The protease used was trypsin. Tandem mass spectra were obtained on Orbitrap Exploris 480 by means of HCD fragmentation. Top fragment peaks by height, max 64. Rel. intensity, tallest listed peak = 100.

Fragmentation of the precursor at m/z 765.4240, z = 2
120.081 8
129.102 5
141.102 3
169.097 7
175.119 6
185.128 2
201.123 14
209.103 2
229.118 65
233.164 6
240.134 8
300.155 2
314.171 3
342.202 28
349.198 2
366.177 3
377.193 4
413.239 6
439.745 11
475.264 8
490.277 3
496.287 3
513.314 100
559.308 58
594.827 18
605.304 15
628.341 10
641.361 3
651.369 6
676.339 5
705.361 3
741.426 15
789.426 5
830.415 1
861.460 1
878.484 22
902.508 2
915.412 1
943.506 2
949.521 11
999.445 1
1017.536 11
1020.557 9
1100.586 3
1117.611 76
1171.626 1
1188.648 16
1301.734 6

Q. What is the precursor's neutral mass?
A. 1528.833 Da, from (m/z − 1.00728) × 2.

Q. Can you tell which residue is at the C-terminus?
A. Residue: arginine (R).

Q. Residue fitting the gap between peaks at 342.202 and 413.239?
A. The gap equals 71.037 and corresponds to alanine (A), which has a residue mass of 71.037.

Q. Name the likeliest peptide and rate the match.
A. VEIAPAAHLDPQLR
Confidence in the match: firm

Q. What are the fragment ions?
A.
AP-CO internal: 141.102
AP internal: 169.097
y(1): 175.119
IA internal: 185.128
a(2): 201.123
AH internal: 209.103
b(2): 229.118
APA internal: 240.134
EIA internal: 314.171
b(3): 342.202
HLD internal: 366.177
PAAH internal: 377.193
b(4): 413.239
y(7) 2+: 439.745
y(8) 2+: 475.264
PAAHL internal: 490.277
y(4)-NH3: 496.287
y(4): 513.314
y(10) 2+: 559.308
y(11) 2+: 594.827
PAAHLD internal: 605.304
y(5): 628.341
y(12) 2+: 651.369
y(6): 741.426
b(8): 789.426
y(7)-NH3: 861.460
y(7): 878.484
b(9): 902.508
y(8): 949.521
b(10): 1017.536
y(9): 1020.557
y(10)-NH3: 1100.586
y(10): 1117.611
y(11)-NH3: 1171.626
y(11): 1188.648
y(12): 1301.734

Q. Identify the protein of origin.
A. Pyruvate carboxylase, mitochondrial (PC, P11498), residues 275 to 288.

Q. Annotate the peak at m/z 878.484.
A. m/z 878.484: y(7), the last 7 residues (HLDPQLR), charge 1+.

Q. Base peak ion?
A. The ion y(4) gives the peak at m/z 513.314; it corresponds to the last 4 residues (PQLR), charge 1+.